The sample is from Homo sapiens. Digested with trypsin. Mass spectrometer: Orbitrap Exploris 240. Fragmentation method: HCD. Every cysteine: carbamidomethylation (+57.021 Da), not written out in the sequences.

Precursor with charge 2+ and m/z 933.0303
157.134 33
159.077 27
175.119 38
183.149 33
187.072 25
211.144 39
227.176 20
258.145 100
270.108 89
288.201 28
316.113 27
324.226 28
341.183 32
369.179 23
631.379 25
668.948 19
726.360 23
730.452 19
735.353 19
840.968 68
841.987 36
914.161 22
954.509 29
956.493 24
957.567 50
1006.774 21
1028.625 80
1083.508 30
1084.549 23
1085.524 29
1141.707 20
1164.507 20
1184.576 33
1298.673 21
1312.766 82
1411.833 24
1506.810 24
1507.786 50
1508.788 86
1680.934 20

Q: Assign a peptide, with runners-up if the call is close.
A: ALPGDVGNLANLVTLELR (confidence 0.99)

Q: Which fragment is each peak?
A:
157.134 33 a2
159.077 27 none
175.119 38 y1
183.149 33 none
187.072 25 none
211.144 39 none
227.176 20 none
258.145 100 none
270.108 89 int. PGD
288.201 28 y2
316.113 27 none
324.226 28 none
341.183 32 none
369.179 23 int. PGDV
631.379 25 y5
668.948 19 none
726.360 23 none
730.452 19 y6
735.353 19 none
840.968 68 y16²⁺
841.987 36 none
914.161 22 none
954.509 29 none
956.493 24 none
957.567 50 y8
1006.774 21 none
1028.625 80 y9
1083.508 30 none
1084.549 23 none
1085.524 29 none
1141.707 20 y10
1164.507 20 none
1184.576 33 none
1298.673 21 none
1312.766 82 y12
1411.833 24 y13
1506.810 24 none
1507.786 50 none
1508.788 86 none
1680.934 20 y16

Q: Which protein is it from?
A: Protein scribble homolog (SCRIB, Q14160), residues 142 to 159.